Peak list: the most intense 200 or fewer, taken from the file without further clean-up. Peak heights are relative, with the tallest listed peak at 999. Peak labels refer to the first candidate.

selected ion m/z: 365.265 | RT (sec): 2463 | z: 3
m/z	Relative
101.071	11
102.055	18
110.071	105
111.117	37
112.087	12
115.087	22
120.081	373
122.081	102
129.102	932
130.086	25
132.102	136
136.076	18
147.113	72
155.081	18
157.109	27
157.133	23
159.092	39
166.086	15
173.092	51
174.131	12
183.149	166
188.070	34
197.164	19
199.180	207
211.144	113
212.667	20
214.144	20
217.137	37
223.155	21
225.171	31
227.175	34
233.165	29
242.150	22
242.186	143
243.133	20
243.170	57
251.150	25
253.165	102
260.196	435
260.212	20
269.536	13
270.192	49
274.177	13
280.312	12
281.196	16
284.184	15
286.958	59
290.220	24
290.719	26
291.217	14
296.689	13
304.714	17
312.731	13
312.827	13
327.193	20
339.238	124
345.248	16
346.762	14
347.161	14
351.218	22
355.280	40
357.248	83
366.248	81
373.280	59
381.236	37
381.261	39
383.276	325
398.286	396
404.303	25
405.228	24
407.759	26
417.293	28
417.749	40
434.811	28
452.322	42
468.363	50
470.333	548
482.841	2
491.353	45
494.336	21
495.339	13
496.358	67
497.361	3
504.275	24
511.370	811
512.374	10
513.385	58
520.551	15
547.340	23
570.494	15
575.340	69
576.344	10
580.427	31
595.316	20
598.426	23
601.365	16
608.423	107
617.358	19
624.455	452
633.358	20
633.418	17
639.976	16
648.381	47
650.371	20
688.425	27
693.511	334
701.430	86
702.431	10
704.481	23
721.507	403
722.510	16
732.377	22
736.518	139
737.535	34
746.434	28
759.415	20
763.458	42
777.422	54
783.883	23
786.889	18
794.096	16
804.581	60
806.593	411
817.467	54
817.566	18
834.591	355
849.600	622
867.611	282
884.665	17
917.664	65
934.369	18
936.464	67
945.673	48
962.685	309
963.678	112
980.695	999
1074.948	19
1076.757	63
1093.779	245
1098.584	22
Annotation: y1 +L (132.102) | y2 +K (260.196) | y3 +L (373.280) | y4 +P (470.333) | y5 +K (598.426) | y7 +RI (867.611) | y8 +I (980.695) | b2 +LI (227.175) | b3 +R (383.276) | b4 +I (496.358) | b5 +K (624.455) | b5²⁺ (312.731) | b6 +P (721.507) | b7 +L (834.591) | b8 +K (962.685) | y2-H2O (242.186) | y2-NH3 (243.170) | y4-H2O (452.322) | b6-NH3 (704.481) | b7-NH3 (817.566) | a2 (199.180) | a3 (355.280) | a4 (468.363) | a6 (693.511) | a7 (806.593) | prec (1093.779) | IKP internal (339.238) | RIK internal (398.286) | RIKP internal (495.339) | IRIK internal (511.370) | imm. R-NH3 (112.087) | b4 iso1 (497.361) | IRIK internal iso1 (512.374) | b6 iso1 (722.510)
Rank 1: LIRIKPLKL [confident, 99%]
Explained intensity: 57%; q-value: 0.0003; Source protein: Large ribosomal subunit protein uL30m (MRPL30, Q8TCC3); Protein positions: 116-124; Taxon: Homo sapiens

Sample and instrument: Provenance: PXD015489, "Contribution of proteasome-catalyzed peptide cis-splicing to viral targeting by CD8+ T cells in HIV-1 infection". The origin of the sample is Homo sapiens. Sample details: strain: C8166; material: T cell line cells; treatment: uninfected; extract: HLA class I-bound peptides (W6/32 immunoprecipitation). These are peptides measured without any protease digest. Mass spectrometer: Orbitrap Fusion Lumos.